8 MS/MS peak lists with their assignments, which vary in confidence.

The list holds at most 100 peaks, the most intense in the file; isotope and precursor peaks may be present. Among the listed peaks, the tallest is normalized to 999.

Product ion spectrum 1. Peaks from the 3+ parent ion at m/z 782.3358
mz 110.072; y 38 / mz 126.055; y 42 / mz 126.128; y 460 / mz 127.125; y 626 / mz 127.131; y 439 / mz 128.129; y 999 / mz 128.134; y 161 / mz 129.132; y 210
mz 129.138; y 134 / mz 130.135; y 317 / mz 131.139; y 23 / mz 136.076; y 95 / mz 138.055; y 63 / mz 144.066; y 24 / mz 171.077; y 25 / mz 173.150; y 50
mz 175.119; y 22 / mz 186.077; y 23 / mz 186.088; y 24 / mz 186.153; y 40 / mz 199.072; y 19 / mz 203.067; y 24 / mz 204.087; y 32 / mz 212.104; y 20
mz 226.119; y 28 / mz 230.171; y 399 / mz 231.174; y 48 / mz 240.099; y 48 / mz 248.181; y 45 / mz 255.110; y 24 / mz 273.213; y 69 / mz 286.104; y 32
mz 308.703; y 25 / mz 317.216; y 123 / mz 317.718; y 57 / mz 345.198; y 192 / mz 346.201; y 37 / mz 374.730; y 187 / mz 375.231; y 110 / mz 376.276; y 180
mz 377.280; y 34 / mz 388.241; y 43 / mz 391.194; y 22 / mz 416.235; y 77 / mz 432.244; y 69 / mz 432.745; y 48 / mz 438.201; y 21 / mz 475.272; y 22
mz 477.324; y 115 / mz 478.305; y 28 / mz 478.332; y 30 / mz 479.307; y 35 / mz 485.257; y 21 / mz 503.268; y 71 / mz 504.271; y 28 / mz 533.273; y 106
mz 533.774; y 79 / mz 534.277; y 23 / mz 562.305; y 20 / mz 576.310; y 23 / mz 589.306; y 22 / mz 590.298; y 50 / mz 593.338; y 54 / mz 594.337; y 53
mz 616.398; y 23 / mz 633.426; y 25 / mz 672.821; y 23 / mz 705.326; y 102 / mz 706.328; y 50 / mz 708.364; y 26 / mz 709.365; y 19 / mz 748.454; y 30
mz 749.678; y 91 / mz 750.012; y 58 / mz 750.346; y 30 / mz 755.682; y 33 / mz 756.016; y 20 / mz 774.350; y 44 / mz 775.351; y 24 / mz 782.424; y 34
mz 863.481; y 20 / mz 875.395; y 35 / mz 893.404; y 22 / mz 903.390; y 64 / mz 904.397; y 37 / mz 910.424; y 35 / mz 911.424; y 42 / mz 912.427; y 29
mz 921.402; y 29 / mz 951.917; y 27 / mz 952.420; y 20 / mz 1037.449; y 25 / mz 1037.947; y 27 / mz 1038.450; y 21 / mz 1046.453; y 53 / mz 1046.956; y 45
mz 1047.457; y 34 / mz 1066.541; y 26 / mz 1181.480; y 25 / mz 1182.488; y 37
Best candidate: unassigned

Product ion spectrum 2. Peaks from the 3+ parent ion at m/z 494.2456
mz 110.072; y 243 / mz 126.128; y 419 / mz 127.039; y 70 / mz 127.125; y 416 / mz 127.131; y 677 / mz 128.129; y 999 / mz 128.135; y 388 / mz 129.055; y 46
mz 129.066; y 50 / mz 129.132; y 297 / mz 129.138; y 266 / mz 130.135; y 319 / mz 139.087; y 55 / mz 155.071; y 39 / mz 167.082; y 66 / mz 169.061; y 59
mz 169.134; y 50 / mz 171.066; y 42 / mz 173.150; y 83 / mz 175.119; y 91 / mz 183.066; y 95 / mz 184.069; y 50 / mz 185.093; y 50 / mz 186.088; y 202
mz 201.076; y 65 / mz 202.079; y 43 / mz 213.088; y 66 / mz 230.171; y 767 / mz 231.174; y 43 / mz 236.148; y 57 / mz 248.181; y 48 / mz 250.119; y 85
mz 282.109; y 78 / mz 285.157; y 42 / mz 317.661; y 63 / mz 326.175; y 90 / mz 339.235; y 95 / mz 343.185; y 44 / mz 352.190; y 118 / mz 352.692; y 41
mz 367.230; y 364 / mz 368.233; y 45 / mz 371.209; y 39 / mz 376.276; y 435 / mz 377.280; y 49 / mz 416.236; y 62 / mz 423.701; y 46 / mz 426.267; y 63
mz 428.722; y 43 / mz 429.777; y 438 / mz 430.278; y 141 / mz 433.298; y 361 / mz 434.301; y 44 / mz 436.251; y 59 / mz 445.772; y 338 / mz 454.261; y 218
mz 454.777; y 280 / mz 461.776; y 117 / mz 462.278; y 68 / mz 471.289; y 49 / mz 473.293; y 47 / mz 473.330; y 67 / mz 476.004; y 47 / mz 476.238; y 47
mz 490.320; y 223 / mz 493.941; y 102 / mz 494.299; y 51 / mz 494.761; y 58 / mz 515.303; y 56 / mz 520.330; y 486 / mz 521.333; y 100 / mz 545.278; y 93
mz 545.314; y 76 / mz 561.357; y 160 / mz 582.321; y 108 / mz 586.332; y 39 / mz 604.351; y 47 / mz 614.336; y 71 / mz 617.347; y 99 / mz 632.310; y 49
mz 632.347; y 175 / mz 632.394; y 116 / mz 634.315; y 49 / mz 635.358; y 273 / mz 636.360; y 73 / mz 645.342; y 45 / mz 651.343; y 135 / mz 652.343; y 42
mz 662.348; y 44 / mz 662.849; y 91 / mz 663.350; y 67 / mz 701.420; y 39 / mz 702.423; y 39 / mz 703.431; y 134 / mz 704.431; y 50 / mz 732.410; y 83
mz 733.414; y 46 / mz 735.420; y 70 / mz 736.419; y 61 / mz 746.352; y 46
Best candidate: [TMT6plex]-HSQS[Phospho]PDSGK[TMT6plex]
Match confidence: 0.99
Error: +1.7 ppm; Explained intensity: 59%; Protein's organism: Mus musculus; Order not fixed by the main ion series: none
Identified fragments:
110.072  imm. H
126.128  reporter ion
127.125  reporter ion
127.131  reporter ion
128.129  reporter ion
128.135  reporter ion
129.132  reporter ion
129.138  reporter ion
130.135  reporter ion
230.171  intact tag
231.174  intact tag isotope
326.175  b4-H3PO4²⁺
339.235  a1
367.230  b1
368.233  b1 isotope
376.276  y1
377.280  y1 isotope
426.267  a2
433.298  y2
434.301  y2 isotope
436.251  b2-H2O
454.261  b2
520.330  y3
521.333  y3 isotope
582.321  b3
617.347  y4-H2O
635.358  y4
636.360  y4 isotope
651.343  b4-H3PO4
652.343  b4-H3PO4 isotope
732.410  y5
733.414  y5 isotope

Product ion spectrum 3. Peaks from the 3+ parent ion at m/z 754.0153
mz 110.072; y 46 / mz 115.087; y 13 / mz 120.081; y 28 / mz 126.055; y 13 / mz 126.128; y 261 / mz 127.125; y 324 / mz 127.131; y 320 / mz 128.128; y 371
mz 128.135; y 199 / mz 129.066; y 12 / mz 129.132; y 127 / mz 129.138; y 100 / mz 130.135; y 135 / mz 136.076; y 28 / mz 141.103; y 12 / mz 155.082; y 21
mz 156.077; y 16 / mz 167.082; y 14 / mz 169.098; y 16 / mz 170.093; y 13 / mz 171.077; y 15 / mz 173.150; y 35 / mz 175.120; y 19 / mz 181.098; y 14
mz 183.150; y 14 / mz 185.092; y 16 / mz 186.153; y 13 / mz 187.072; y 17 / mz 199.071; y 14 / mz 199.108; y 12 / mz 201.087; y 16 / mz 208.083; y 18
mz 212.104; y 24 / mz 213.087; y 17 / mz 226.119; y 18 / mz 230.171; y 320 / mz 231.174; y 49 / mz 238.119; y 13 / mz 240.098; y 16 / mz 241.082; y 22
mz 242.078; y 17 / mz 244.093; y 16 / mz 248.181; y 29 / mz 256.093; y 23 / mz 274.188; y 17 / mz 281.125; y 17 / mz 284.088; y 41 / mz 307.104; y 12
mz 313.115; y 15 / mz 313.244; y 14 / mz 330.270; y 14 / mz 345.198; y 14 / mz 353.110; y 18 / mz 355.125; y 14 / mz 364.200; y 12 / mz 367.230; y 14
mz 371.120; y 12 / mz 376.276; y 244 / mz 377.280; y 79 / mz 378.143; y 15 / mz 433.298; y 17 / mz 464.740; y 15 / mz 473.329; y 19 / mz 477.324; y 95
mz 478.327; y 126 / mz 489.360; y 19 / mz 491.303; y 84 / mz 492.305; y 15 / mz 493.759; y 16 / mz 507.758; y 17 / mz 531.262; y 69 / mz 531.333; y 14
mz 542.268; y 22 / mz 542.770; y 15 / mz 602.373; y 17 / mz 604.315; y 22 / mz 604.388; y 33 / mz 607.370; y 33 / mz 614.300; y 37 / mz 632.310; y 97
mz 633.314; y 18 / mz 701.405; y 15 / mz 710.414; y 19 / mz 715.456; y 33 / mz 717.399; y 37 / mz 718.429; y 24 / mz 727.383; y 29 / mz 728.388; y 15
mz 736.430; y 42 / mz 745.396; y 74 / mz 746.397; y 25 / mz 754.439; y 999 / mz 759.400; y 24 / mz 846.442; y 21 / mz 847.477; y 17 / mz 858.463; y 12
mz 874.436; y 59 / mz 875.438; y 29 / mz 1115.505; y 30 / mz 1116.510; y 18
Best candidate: [TMT6plex]-DGETLEGS[Phospho]DAEENLDK[TMT6plex]
Match confidence: 0.99
Error: +1.9 ppm; Explained intensity: 58%; Protein's organism: Mus musculus; Order not fixed by the main ion series: G2-E3, G7-E11
Identified fragments:
126.128  reporter ion
127.125  reporter ion
127.131  reporter ion
128.128  reporter ion
128.135  reporter ion
129.132  reporter ion
129.138  reporter ion
130.135  reporter ion
230.171  intact tag
231.174  intact tag isotope
345.198  b1
376.276  y1
377.280  y1 isotope
491.303  y2
492.305  y2 isotope
531.262  b3
604.315  a4
604.388  y3
614.300  b4-H2O
632.310  b4
633.314  b4 isotope
701.405  y4-NH3
717.399  a5
718.429  y4
727.383  b5-H2O
728.388  b5-H2O isotope
745.396  b5
746.397  b5 isotope
846.442  a6
847.477  y5
874.436  b6
875.438  b6 isotope
1115.505  b9-H3PO4
1116.510  b9-H3PO4 isotope

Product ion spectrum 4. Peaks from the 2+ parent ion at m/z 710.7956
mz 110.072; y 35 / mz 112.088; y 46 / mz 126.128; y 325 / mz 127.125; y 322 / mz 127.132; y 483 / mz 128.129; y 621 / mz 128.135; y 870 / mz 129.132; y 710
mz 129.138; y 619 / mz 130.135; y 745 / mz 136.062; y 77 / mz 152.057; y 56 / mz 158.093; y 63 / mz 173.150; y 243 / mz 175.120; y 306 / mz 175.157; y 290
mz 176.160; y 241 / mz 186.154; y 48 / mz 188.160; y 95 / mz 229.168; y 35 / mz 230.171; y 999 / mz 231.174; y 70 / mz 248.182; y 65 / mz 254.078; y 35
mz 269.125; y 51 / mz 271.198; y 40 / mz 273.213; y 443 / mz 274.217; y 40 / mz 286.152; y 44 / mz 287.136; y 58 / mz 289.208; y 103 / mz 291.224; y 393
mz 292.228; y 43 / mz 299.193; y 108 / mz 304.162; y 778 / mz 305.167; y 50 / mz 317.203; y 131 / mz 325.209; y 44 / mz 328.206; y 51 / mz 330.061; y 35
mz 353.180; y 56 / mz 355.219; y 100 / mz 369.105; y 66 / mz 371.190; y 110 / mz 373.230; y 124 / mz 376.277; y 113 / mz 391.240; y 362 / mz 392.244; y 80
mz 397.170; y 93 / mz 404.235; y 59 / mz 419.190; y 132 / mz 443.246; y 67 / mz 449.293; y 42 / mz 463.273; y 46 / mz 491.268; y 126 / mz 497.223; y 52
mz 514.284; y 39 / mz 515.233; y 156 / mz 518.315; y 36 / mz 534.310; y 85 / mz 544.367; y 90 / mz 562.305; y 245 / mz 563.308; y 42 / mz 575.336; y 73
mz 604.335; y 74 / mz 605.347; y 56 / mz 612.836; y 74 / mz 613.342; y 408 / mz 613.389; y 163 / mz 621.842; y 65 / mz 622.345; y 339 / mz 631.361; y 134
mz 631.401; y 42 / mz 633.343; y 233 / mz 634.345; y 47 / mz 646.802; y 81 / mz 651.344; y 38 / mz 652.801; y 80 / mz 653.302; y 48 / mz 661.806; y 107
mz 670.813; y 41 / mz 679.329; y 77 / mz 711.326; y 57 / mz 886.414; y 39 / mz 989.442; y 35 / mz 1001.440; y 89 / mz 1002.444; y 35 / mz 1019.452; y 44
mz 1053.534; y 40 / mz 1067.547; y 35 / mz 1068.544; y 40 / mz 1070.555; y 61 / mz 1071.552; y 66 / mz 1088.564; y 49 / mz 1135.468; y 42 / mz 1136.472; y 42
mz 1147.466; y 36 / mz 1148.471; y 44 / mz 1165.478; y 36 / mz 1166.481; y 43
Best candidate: [TMT6plex]-SSSAASS[Phospho]DDER
Match confidence: 0.50
Other contenders: [TMT6plex]-SSSAAS[Phospho]SDDER, 0.45
Protein's organism: Mus musculus
Identified fragments (best match):
112.088  imm. R-NH3
126.128  reporter ion
127.125  reporter ion
127.132  reporter ion
128.129  reporter ion
128.135  reporter ion
129.132  reporter ion
129.138  reporter ion
130.135  reporter ion
158.093  y1-NH3
175.120  y1
230.171  intact tag
231.174  intact tag isotope
286.152  y2-H2O
287.136  y2-NH3
289.208  a1
304.162  y2
305.167  y2 isotope
317.203  b1
404.235  b2
419.190  y3
463.273  a3
491.268  b3
534.310  a4
562.305  b4
563.308  b4 isotope
605.347  a5
633.343  b5
634.345  b5 isotope
661.806  precursor-H3PO4²⁺
1019.452  b9-H3PO4

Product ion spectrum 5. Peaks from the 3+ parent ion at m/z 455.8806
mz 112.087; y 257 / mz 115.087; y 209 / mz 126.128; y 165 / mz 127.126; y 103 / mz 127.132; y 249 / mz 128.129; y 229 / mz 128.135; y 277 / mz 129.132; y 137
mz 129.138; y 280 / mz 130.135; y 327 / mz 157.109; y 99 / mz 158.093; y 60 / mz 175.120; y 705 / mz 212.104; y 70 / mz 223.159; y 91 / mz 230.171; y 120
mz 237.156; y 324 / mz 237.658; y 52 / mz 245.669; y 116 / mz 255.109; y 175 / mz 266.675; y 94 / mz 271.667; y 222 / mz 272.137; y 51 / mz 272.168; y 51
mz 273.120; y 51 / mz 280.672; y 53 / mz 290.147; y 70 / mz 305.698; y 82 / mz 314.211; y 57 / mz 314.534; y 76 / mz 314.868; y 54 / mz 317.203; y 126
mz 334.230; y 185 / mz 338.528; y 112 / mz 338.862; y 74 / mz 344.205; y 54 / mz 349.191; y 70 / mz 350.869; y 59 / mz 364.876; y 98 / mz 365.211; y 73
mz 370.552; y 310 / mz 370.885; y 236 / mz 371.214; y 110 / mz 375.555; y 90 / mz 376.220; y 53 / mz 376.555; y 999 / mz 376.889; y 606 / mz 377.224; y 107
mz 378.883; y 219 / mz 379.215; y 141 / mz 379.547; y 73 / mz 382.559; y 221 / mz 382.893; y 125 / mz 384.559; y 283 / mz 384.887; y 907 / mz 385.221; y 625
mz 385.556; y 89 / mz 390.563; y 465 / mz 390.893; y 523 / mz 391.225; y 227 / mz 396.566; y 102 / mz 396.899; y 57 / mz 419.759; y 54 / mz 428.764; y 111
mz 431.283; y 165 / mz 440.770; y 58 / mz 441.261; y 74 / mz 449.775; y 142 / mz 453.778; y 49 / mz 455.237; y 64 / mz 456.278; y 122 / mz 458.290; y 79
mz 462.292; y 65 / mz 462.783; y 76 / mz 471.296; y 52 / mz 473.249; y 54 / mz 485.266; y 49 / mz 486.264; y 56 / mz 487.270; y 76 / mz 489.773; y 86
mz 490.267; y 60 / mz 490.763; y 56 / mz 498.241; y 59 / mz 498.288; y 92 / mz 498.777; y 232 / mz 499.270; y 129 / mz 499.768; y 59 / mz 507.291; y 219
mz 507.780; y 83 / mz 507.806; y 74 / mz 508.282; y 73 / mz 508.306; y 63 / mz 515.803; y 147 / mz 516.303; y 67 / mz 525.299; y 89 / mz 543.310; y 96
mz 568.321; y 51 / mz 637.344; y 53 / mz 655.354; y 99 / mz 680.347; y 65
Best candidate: no peptide assigned

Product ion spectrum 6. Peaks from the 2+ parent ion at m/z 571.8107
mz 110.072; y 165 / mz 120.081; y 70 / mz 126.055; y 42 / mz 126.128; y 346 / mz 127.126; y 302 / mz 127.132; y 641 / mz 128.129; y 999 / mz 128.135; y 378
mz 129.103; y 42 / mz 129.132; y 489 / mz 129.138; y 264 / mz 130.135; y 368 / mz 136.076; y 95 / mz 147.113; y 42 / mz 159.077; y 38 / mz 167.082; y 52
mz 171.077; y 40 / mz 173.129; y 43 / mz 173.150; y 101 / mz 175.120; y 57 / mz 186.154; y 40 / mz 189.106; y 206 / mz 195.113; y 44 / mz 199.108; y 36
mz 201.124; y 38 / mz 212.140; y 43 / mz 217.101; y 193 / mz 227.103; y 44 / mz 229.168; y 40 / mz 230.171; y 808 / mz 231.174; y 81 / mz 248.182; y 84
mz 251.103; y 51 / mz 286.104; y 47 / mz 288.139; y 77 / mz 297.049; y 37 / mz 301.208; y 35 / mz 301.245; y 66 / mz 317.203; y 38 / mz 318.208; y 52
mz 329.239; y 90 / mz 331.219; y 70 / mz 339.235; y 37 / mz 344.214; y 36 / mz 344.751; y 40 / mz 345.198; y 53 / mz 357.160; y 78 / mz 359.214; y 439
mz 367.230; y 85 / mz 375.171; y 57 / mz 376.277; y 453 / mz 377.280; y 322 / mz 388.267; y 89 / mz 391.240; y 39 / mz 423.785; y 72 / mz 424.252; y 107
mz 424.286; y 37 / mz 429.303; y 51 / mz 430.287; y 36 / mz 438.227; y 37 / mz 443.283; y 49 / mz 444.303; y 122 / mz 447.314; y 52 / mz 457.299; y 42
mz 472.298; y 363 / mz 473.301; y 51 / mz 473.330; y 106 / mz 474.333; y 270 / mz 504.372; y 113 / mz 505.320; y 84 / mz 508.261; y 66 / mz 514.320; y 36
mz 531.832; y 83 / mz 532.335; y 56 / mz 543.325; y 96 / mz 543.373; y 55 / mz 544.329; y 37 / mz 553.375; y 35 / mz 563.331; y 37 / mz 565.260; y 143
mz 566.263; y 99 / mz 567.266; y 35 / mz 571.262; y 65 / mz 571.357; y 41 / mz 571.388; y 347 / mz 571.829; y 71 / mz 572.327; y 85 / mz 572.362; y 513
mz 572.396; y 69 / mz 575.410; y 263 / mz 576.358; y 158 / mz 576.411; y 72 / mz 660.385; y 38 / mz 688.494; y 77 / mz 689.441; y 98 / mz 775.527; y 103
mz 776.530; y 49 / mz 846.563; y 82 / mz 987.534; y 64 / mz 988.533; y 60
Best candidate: unassigned

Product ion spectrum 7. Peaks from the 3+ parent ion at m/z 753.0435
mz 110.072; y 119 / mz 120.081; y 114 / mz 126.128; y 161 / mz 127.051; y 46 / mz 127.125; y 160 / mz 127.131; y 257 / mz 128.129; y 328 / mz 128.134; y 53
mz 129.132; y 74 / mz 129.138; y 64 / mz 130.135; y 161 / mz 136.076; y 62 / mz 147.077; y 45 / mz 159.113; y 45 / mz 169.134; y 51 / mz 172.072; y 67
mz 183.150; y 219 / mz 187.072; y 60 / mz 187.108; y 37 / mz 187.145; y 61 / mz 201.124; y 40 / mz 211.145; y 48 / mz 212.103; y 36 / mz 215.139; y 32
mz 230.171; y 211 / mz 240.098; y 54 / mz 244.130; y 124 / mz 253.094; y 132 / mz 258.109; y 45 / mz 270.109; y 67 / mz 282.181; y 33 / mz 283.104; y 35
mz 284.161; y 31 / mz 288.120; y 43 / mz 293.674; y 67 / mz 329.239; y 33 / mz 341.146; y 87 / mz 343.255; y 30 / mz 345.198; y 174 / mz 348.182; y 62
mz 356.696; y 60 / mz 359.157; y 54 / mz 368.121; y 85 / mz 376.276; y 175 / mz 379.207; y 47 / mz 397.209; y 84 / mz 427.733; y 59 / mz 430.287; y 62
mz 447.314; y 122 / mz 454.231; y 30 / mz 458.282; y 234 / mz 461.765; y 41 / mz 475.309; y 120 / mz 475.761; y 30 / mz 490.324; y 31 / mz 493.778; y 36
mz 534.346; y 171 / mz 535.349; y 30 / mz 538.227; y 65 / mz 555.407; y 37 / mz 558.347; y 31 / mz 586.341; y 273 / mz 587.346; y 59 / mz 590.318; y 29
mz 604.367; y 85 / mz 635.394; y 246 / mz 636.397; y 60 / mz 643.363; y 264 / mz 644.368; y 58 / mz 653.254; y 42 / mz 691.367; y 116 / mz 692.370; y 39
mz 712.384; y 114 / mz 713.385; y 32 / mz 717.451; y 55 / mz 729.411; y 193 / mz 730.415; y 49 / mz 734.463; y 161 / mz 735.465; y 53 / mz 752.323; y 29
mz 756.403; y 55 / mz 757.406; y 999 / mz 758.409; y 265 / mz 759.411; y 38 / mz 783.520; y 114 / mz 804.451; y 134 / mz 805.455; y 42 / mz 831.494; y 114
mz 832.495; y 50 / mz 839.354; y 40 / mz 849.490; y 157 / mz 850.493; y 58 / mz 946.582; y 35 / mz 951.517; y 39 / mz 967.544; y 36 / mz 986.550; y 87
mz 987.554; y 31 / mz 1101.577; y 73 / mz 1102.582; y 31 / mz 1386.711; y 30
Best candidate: no peptide assigned

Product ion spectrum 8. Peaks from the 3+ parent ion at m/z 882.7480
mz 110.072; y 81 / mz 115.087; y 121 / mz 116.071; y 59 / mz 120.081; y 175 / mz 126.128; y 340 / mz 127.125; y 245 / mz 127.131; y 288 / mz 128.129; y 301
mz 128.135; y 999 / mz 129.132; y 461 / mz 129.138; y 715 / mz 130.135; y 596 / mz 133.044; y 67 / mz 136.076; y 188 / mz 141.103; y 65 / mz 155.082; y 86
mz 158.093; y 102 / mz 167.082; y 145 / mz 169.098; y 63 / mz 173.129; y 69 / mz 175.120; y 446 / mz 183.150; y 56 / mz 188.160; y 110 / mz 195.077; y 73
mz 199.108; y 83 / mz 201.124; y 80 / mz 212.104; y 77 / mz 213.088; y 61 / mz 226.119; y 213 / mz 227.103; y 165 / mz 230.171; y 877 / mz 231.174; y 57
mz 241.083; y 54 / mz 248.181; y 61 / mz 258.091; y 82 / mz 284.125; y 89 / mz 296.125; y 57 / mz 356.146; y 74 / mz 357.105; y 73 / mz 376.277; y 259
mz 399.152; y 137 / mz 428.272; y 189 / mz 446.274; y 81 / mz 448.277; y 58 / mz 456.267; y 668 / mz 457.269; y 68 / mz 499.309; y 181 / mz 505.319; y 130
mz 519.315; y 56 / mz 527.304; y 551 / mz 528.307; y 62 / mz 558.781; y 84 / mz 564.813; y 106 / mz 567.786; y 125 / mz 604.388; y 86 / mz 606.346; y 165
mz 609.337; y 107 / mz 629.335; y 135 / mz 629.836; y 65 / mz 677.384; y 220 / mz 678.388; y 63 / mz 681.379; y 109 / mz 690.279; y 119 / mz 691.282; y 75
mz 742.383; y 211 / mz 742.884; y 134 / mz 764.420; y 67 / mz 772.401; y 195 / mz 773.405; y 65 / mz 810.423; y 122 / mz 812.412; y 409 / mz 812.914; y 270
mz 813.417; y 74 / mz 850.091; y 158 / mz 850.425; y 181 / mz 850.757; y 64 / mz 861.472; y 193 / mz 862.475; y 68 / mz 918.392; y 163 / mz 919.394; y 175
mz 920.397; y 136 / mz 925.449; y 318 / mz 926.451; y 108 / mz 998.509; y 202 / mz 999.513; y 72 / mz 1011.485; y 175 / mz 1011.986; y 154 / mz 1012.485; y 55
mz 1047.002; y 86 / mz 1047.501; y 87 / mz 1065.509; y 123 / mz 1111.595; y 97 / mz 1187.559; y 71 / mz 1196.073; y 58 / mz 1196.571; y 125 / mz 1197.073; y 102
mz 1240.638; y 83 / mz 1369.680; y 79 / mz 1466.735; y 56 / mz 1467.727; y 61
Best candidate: [TMT6plex]-PEAPGEDAS[Phospho]PEELSRYYASLR
Match confidence: 0.99
Error: +0.3 ppm; Explained intensity: 77%; Protein's organism: Mus musculus; Order not fixed by the main ion series: P1-E2, P4-G5, A8-S9, P10-E11, L13-R15, A18-L20
Identified fragments:
126.128  reporter ion
127.125  reporter ion
127.131  reporter ion
128.129  reporter ion
128.135  reporter ion
129.132  reporter ion
129.138  reporter ion
130.135  reporter ion
136.076  imm. Y
141.103  internal AP-CO
155.082  internal PG
158.093  y1-NH3
169.098  internal AP
173.129  internal LS-CO
175.120  y1
199.108  internal PE-CO
201.124  internal LS
226.119  internal APG
227.103  internal PE
230.171  intact tag
231.174  intact tag isotope
284.125  internal PGE
356.146  internal PEE
399.152  internal PGED
428.272  a2
446.274  y4
456.267  b2
457.269  b2 isotope
499.309  a3
527.304  b3
528.307  b3 isotope
564.813  y9²⁺
606.346  b4-H2O
609.337  y5
629.335  y10²⁺
629.836  y10²⁺ isotope
681.379  b5
742.383  y12²⁺
742.884  y12²⁺ isotope
772.401  y6
773.405  y6 isotope
810.423  b6
812.412  y14-H3PO4²⁺
812.914  y14-H3PO4²⁺ isotope
813.417  y14-H3PO4²⁺ 2nd isotope
850.091  precursor-H3PO4³⁺
850.425  precursor-H3PO4³⁺ isotope
850.757  precursor-H3PO4³⁺ 2nd isotope
925.449  b7
926.451  b7 isotope
998.509  y8-NH3
999.513  y8-NH3 isotope
1011.485  y18-H3PO4²⁺
1011.986  y18-H3PO4²⁺ isotope
1012.485  y18-H3PO4²⁺ 2nd isotope
1047.002  y19-H3PO4²⁺
1047.501  y19-H3PO4²⁺ isotope
1065.509  b9-H3PO4
1111.595  y9-NH3
1240.638  y10-NH3
1369.680  y11-NH3
1466.735  y12-NH3
1467.727  y12-NH3 isotope

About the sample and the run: Organism of origin: Mus musculus. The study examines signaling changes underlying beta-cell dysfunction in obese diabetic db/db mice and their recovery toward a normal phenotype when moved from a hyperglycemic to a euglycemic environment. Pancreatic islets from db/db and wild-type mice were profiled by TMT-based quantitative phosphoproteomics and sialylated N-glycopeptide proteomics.